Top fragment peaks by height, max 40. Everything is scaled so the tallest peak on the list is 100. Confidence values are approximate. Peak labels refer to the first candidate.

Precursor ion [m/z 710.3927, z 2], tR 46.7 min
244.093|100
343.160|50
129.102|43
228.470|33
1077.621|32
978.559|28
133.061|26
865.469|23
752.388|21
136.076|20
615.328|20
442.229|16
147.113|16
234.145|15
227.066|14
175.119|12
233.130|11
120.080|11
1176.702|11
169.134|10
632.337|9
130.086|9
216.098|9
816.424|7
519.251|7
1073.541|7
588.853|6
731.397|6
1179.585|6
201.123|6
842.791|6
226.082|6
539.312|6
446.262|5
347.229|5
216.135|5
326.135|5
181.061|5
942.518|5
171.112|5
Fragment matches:
147.113	y1 +K
234.145	y2 +S
347.229	y3 +L
615.328	y5 +HM
752.388	y6 +H
865.469	y7 +L
978.559	y8 +I
1077.621	y9 +V
539.312	y9(2+)
1176.702	y10 +V
588.853	y10(2+)
244.093	b2 +DQ
343.160	b3 +V
442.229	b4 +V
942.518	b8
129.102	y1-H2O
130.086	y1-NH3
216.135	y2-H2O
226.082	b2-H2O
227.066	b2-NH3
326.135	b3-NH3
216.098	a2
201.123	LS internal
519.251	LHHM internal
Proposed peptide: DQVVILHHMLSK (prob. 0.99)
Molecular formula: C63H106N18O17S
Theoretical neutral mass: 1418.7704 Da
Explained intensity: 72%
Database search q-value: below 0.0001
Species: Homo sapiens

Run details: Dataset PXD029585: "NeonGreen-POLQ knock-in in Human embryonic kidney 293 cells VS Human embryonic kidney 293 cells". The biological material was derived from Homo sapiens. Experimental condition: strain: HEK-293T; material: nuclear extract; extract: mNeonGreen-Trap immunoprecipitation. The proteins were cleaved with trypsin. The mass spectrometer used was Orbitrap Exploris 480, with HCD as the fragmentation method.